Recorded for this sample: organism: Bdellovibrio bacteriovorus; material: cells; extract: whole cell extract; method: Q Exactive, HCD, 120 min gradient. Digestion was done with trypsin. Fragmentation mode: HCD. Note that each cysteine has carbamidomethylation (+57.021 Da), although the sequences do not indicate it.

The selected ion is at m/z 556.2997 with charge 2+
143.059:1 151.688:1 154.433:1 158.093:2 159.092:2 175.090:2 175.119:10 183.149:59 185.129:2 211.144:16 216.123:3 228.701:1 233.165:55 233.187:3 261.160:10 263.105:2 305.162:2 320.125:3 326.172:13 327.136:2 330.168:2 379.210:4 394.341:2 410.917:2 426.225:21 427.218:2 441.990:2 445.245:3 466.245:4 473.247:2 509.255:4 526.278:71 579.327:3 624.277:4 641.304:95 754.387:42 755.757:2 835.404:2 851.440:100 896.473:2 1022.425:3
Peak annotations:
158.093	y1-17
175.119	y1
183.149	internal LP-28
211.144	internal LP
233.165	a2
261.160	b2
263.105	internal DF
305.162	y2-17
320.125	internal DFG
326.172	internal PID
379.210	y3
426.225	y7^2
509.255	y4-17
526.278	y4
624.277	y5-17
641.304	y5
754.387	y6
851.440	y7
Matches:
* FLPIDFGFR	0.99
PTMs: none; Chemical formula: C56H78N12O12; Error: -1.2 ppm; Explained intensity: 91%; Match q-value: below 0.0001; From protein: Uncharacterized protein (B9G79_11535, A0A1Z3N9L0); Measured neutral mass: 1110.585 Da; Order not shown by the fragments: F1-L2, G7-F8